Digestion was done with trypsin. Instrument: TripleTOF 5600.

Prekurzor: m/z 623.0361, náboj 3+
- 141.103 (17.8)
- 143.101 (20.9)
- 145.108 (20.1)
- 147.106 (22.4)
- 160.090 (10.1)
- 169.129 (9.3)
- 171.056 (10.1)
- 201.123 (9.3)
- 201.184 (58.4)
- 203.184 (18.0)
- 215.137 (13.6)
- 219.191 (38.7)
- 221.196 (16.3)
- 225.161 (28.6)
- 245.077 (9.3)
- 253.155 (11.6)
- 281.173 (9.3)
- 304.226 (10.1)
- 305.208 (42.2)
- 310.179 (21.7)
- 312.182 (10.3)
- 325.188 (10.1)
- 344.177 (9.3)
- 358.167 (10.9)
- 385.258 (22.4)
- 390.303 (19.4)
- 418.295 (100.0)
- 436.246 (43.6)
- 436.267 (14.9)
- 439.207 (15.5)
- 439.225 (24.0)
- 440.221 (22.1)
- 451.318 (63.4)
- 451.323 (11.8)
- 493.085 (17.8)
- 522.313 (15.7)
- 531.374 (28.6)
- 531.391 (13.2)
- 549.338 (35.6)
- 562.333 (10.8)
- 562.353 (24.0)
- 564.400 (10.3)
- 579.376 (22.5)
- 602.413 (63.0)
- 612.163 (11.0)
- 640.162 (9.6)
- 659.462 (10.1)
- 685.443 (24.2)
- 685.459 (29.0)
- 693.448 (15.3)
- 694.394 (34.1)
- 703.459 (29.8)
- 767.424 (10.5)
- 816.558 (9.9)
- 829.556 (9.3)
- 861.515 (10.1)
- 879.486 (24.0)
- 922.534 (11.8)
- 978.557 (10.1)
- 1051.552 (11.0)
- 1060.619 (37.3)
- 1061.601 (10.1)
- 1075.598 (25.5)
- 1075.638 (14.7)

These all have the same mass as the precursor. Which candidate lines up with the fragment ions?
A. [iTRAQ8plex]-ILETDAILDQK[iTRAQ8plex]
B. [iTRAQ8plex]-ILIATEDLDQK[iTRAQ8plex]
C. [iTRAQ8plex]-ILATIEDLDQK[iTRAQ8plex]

(C)
Ion matches (b and y): 6 for A, 8 for B and 10 for C.

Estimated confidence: confident, 99%
Matched peaks:
* 451.318 = y1
* 579.376 = y2
* 694.394 = y3
* 1051.552 = y6
* 418.295 = b1
* 531.374 = b2
* 602.413 = b3
* 703.459 = b4
* 816.558 = b5
* 1060.619 = b7
* 562.353 = y2-NH3
* 685.459 = b4-H2O
* 390.303 = a1
* 344.177 = internal TIE
* 305.208 = cleaved tag